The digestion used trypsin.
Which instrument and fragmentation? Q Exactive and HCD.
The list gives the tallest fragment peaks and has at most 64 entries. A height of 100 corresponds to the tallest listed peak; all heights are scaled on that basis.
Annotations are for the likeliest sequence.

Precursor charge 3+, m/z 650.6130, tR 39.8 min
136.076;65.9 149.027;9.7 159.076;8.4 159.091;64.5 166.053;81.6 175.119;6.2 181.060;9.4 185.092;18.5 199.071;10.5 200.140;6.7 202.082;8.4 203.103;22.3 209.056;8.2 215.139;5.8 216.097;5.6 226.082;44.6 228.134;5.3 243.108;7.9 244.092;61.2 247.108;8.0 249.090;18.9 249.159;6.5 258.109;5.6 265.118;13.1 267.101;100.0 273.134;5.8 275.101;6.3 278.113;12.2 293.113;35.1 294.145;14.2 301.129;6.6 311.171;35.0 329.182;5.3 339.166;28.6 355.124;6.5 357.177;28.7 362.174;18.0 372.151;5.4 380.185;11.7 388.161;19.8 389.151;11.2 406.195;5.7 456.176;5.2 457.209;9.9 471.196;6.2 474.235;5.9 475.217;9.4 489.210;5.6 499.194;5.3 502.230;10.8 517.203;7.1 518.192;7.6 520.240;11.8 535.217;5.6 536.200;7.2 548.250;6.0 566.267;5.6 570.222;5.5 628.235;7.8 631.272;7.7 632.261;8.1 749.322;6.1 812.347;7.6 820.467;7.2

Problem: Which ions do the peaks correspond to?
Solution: 166.053 -> y1+ +M(+15.99); 267.101 -> y2+ +T; 380.185 -> y3+ +L; 566.267 -> y4+ +W; 244.092 -> b2+ +EN; 357.177 -> b3+ +I; 520.240 -> b4+ +Y; 812.347 -> b6+ +EY; 203.103 -> y2-CH4SO+; 249.090 -> y2-H2O+; 362.174 -> y3-H2O+; 548.250 -> y4-H2O+; 749.322 -> y6-H2O+; 226.082 -> b2-H2O+; 339.166 -> b3-H2O+; 502.230 -> b4-H2O+; 631.272 -> b5-H2O+; 632.261 -> b5-NH3+; 216.097 -> a2+; 329.182 -> a3+; 200.140 -> int(NI-CO); 202.082 -> int(SN); 215.139 -> int(LT); 228.134 -> int(NI); 243.108 -> int(NQ); 258.109 -> int(QE); 265.118 -> int(YE-CO); 273.134 -> int(NW-CO); 275.101 -> int(YE-H2O); 278.113 -> int(YN); 293.113 -> int(YE); 301.129 -> int(NW); 372.151 -> int(NQE); 388.161 -> int(SNW); 406.195 -> int(IYE); 456.176 -> int(YEY); 517.203 -> int(ESNW); 535.217 -> int(EYNQ); 570.222 -> int(YEYN); 136.076 -> imm. Y; 159.091 -> imm. W

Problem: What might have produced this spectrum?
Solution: {"ENIYEYNQESNWLTM(+15.99)": 0.99}